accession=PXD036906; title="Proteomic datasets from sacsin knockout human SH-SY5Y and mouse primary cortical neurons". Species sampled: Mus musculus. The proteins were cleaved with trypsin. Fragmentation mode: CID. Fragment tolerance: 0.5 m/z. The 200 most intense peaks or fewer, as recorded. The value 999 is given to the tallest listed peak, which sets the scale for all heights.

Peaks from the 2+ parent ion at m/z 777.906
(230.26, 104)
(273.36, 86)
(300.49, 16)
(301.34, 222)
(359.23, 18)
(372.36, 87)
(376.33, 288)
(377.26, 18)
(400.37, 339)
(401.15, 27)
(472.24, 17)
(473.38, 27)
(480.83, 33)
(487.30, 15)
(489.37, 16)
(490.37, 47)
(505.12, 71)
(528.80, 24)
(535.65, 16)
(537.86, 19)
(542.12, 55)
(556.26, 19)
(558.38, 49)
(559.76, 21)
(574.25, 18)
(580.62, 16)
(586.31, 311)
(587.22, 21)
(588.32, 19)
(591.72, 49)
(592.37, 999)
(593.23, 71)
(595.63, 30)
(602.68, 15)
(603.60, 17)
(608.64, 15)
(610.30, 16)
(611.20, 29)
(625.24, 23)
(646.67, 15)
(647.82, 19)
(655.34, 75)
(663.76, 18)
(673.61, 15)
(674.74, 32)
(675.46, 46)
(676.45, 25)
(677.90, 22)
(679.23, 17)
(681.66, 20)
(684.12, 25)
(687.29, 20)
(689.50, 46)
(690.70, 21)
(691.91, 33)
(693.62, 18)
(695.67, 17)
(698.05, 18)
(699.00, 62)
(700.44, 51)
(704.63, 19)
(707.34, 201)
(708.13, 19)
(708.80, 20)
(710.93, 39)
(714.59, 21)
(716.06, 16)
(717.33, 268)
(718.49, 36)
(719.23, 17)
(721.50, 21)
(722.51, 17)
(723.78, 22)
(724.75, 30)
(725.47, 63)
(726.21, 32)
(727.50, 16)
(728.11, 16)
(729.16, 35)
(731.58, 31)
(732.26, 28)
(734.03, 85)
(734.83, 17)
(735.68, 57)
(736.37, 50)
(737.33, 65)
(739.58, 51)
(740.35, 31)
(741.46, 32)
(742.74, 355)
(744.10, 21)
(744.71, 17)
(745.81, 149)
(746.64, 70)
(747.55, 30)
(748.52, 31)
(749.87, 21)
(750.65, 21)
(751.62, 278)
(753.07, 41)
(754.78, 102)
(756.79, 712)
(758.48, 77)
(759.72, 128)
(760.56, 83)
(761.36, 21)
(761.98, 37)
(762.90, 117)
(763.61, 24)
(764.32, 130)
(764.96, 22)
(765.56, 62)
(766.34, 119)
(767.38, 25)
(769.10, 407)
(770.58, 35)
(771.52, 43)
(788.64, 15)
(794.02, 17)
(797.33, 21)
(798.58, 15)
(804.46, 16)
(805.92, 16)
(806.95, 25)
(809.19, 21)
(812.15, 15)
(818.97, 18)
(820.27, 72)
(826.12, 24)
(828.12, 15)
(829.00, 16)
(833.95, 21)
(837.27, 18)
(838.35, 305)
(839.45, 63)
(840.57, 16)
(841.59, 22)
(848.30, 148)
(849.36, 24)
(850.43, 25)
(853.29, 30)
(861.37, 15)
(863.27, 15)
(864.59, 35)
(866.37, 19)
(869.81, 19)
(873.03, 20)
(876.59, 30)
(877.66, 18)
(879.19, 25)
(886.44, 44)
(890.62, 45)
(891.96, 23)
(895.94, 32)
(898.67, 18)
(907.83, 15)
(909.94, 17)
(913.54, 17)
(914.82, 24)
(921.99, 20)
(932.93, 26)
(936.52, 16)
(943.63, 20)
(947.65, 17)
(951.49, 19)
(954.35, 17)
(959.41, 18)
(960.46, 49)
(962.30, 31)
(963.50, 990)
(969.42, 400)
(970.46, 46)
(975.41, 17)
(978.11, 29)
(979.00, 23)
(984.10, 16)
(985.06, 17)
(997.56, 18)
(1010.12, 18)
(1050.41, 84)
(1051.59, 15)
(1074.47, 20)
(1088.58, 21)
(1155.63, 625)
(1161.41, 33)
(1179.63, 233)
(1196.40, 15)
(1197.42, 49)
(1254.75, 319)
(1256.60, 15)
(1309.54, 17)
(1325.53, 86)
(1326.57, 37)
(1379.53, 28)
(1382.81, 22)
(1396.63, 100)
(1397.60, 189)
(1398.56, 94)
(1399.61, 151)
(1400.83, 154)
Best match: [+229.1629]-AVWMMDSEK[+229.1629]
Reliability: 99%
Formula: C63[13C]8H113N13[15N]2O19S2
Monoisotopic mass: 1553.7988 Da
Intensity explained: 48%
Backbone bonds with an ion: 8 of 8
Residues the ladder does not order: none
Interpreted peaks:
| m/z | ion |
|---|---|
| 376.33 | y1 |
| 592.37 | y3 |
| 707.34 | y4 |
| 838.35 | y5 |
| 969.42 | y6 |
| 1155.63 | y7 |
| 1254.75 | y8 |
| 301.34 | b1 |
| 400.37 | b2 |
| 586.31 | b3 |
| 717.33 | b4 |
| 848.30 | b5 |
| 963.50 | b6 |
| 1050.41 | b7 |
| 1179.63 | b8 |
| 273.36 | a1 |
| 372.36 | a2 |
| 558.38 | a3 |
| 769.10 | precursor-H2O^2 |
| 377.26 | y1 isotope |
| 587.22 | b3 isotope |
| 593.23 | y3 isotope |
| 718.49 | b4 isotope |
| 839.45 | y5 isotope |
| 849.36 | b5 isotope |
| 970.46 | y6 isotope |
| 1051.59 | b7 isotope |